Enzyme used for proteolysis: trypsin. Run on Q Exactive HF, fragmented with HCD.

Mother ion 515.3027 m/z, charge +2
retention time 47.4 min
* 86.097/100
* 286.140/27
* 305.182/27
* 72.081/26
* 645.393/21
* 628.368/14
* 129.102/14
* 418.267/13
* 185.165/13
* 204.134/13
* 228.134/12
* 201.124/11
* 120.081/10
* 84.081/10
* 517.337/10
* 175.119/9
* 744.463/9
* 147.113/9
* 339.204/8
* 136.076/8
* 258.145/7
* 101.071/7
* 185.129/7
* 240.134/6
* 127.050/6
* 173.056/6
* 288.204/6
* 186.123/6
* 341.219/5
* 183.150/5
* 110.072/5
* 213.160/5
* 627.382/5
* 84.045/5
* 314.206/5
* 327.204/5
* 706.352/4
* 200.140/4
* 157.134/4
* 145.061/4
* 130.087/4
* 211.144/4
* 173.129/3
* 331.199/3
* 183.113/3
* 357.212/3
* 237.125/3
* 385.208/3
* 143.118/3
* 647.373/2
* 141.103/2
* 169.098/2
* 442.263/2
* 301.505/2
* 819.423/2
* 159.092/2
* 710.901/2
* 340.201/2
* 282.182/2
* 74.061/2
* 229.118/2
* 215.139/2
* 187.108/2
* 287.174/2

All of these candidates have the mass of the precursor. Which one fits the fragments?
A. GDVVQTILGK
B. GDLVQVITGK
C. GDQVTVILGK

B
Totals of matched b and y ions: 3 for A, 10 for B and 3 for C.

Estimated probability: 99%
Annotated peaks: 147.113 [y_1], 204.134 [y_2], 305.182 [y_3], 418.267 [y_4], 517.337 [y_5], 645.393 [y_6], 744.463 [y_7], 173.056 [b_2], 286.140 [b_3], 385.208 [b_4], 129.102 [y_1-H2O], 130.087 [y_1-NH3], 186.123 [y_2-H2O], 187.108 [y_2-NH3], 287.174 [y_3-H2O], 627.382 [y_6-H2O], 628.368 [y_6-NH3], 145.061 [a_2], 258.145 [a_3], 357.212 [a_4], 185.165 [int. LV-CO], 200.140 [int. VQ-CO], 201.124 [int. DL-CO], 213.160 [int. LV], 215.139 [int. IT], 228.134 [int. VQ], 229.118 [int. DL], 314.206 [int. VIT], 327.204 [int. VQV], 341.219 [int. LVQ], 442.263 [int. QVIT], 72.081 [immonium V], 74.061 [immonium T], 84.045 [immonium Q-NH3], 84.081 [immonium K-NH3], 86.097 [immonium L/I], 101.071 [immonium Q]